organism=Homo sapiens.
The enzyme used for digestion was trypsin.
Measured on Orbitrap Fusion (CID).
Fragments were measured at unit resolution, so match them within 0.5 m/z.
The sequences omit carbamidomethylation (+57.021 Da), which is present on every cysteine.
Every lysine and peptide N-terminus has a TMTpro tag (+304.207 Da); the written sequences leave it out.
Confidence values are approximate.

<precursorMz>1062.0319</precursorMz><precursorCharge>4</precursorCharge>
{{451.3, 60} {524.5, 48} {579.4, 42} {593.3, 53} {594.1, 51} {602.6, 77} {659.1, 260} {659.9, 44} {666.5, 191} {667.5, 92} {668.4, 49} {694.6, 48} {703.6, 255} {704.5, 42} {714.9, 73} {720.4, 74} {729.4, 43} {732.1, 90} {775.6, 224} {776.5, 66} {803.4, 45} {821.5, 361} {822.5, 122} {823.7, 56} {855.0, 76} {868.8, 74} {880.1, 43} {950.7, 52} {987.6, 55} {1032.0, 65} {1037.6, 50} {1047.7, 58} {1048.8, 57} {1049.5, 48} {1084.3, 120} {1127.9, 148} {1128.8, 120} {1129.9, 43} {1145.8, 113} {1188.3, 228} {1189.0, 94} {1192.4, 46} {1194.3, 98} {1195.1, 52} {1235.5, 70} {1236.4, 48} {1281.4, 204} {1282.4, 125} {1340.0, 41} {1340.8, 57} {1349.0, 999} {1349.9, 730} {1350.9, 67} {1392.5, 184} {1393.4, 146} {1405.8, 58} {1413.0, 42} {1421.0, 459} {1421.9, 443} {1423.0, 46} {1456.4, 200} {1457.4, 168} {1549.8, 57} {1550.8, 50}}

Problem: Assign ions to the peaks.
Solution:
y1 451.3
y2 579.4
y3 666.5
y3 isotope 667.5
b4 720.4
b12 2+ 732.1
b13 2+ 775.6
b5-H2O 803.4
b5 821.5
b5 isotope 822.5
y13 2+ 880.1
y6 950.7
b17-H2O 2+ 987.6
y7 1037.6
b7 1047.7
y17 2+ 1084.3
y18 2+ 1127.9
y19 2+ 1192.4
y22 2+ 1349.0
y23 2+ 1392.5
b11 1405.8
y24 2+ 1421.0
y25 2+ 1456.4
b13 1549.8
b13 isotope 1550.8

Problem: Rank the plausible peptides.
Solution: SAQETPESSLAGSPDTESPVLVNDYEAESGNISQK (99%)

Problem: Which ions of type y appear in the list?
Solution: y1, y2, y3, y6, y7, y13, y17, y18, y19, y22, y23, y24 and y25.

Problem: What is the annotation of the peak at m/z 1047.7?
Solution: m/z 1047.7 is labelled b7, which refers to the first 7 residues (SAQETPE), charge 1+.

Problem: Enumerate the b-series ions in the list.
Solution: b4, b5, b7, b11, b12 and b13.

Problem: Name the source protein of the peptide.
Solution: Pericentriolar material 1 protein (PCM1, Q15154), residues 1923 to 1957.